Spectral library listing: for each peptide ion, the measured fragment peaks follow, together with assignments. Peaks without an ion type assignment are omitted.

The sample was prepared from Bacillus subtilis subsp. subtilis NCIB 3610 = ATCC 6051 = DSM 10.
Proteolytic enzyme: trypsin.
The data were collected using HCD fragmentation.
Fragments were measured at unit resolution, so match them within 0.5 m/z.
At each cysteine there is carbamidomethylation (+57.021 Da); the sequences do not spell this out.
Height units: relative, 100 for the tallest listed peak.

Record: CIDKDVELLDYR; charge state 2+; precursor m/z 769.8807
246.10	74	a2
274.07	14	b2
321.17	5	y2-NH3
338.20	100	y2
371.15	6	b3-H2O
389.28	15	b3
453.13	6	y3
566.23	6	y4
632.22	12	b5
633.16	6	b5 iso1
679.38	15	y5
731.26	5	b6
761.07	10	precursor-H2O++
808.31	15	y6
809.35	5	y6 iso1
860.25	4	b7
907.38	22	y7
908.40	7	y7 iso1
1022.48	33	y8
1023.64	5	y8 iso1
1150.53	10	y9
1151.51	5	y9 iso1
Certainty: high, 99%

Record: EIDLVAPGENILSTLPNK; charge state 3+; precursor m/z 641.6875
215.15	24	a2
225.11	8	b2-H2O
243.21	9	b2 or y2-H2O
261.04	9	y2
340.15	21	y3-H2O or b3-H2O
358.23	100	y3
359.18	22	y3 iso1
398.14	35	b8++
453.25	17	y4-H2O or b4-H2O
471.22	25	y4 or b4
552.27	9	b5-H2O
554.20	8	y5-H2O
570.22	8	b5
572.24	12	y5
659.31	44	y6
660.29	20	y6 iso1
772.35	45	y7
773.30	26	y7 iso1
885.42	9	y8
Certainty: high, 99%

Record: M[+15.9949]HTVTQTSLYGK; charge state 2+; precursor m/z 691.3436
204.11	72	y2
257.15	13	a2
267.11	7	b2-H2O
285.12	100	b2
367.24	65	y3
386.09	30	b3
457.23	7	a4
467.14	19	b4-H2O
480.22	14	y4
485.16	10	b4
567.24	18	y5
618.23	12	b11++ or y11++
668.20	19	y6
669.27	6	y6 iso1
682.39	32	precursor-H2O++
714.27	9	b6
796.28	10	y7
797.18	7	y7 iso1
884.40	15	b8-H2O
897.66	53	y8
996.51	29	y9
1015.40	6	b9
1097.50	53	y10
1098.66	21	y10 iso1
Certainty: high, 99%

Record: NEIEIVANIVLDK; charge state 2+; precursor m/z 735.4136
216.19	58	a2
244.09	100	b2
262.01	31	y2
357.07	62	b3
375.24	37	y3
474.29	26	y4
486.13	37	b4
871.41	48	y8
872.36	29	y8 iso1
984.47	35	y9
1113.57	46	y10
1114.52	27	y10 iso1
Certainty: high, 99%

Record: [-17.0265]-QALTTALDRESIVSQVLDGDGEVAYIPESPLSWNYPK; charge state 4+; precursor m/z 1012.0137
244.18	73	y2
296.01	19	b3
397.24	23	b4
407.21	20	y3
521.19	24	y4
546.44	18	y9++
569.23	28	b6
585.33	35	b11++
659.25	100	y11++
691.27	45	b13++
707.27	20	y5
716.13	45	y12++
794.23	20	y6
953.54	21	b9
1004.46	62	y8
1005.46	44	y8 iso1
1074.40	34	y9-NH3
1075.48	18	y9-NH3 iso1
1082.52	20	b10
1091.45	35	y9
1151.57	31	b11-H2O
1169.53	51	b11
1170.51	44	b11 iso1
Certainty: high, 99%